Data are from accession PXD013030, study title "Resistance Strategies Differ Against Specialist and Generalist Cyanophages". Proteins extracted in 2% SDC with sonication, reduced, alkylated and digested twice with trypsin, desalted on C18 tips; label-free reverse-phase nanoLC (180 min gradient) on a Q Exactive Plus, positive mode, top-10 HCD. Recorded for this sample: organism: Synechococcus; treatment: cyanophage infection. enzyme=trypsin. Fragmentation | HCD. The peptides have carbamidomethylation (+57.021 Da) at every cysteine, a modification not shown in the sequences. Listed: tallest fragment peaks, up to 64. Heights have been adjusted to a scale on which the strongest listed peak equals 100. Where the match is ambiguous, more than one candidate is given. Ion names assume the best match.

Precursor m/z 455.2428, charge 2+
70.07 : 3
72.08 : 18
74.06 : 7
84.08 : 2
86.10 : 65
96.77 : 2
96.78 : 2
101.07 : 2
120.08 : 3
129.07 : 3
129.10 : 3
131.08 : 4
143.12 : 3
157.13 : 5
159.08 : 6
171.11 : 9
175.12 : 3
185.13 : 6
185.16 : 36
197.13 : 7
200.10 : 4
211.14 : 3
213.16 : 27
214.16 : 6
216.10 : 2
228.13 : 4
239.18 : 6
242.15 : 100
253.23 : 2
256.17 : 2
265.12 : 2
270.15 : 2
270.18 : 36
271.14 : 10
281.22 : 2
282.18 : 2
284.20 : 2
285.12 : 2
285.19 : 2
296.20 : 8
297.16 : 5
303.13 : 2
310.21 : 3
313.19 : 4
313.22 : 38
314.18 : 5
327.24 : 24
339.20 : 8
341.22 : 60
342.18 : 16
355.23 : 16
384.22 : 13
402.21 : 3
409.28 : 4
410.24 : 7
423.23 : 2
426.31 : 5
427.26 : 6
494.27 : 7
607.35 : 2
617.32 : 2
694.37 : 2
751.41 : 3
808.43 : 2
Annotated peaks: 175.12 -> y1 +R, 423.23 -> y3 +FT, 494.27 -> y4 +A, 607.35 -> y5 +I, 751.41 -> y7 +GS, 808.43 -> y8 +G, 159.08 -> b2 +TG, 216.10 -> b3 +G, 303.13 -> b4 +S, 285.12 -> b4-H2O, 74.06 -> a1, 131.08 -> a2, 86.10 -> Imm-L/I, 120.08 -> Imm-F
Top candidate: TGGSIAFTR, 85%
Mods: none; Calculated monoisotopic mass: 908.4716 Da; Mass error: -0.6 ppm; Bond coverage: 7 of 8